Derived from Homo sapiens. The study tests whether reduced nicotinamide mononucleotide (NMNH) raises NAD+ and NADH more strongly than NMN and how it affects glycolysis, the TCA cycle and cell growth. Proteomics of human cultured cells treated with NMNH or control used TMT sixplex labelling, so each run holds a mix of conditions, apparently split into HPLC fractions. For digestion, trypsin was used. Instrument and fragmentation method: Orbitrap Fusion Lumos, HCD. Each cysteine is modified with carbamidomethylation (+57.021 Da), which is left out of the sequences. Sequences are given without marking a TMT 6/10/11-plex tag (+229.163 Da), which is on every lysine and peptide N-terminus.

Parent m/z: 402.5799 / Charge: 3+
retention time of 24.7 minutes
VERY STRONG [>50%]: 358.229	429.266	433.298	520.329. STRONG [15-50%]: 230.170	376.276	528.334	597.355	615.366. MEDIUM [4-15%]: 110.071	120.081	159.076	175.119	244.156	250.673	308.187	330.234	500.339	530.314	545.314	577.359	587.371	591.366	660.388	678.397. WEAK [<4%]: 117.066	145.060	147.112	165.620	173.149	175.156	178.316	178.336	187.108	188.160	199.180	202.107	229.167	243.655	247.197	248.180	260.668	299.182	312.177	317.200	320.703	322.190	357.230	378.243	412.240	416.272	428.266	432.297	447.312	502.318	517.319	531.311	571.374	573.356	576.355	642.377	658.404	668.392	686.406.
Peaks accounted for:
internal SG-CO	117.066
internal SG	145.060
internal SA	159.076
internal VS	187.108
cleaved tag	230.170
y3++	260.668
a1	330.234
b1	358.229
y1	376.276
b2-NH3	412.240
y2-NH3	416.272
b2	429.266
y2	433.298
a3	500.339
y3-H2O	502.318
y3	520.329
b3	528.334
y4-H2O	573.356
a4	587.371
y4	591.366
b4-H2O	597.355
b4	615.366
a5	658.404
y5-H2O	660.388
b5-H2O	668.392
y5	678.397
b5	686.406
Best hit: QAVSASGK, very strong, 99%
PTMs: only the fixed ones; Chemical formula: C46[13C]8H94N12[15N]2O16; Precursor mass error: -0.2 ppm; Share of listed intensity explained: 82%; Cleavages seen: 7 of 7; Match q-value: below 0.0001; Precursor neutral mass: 1204.718 Da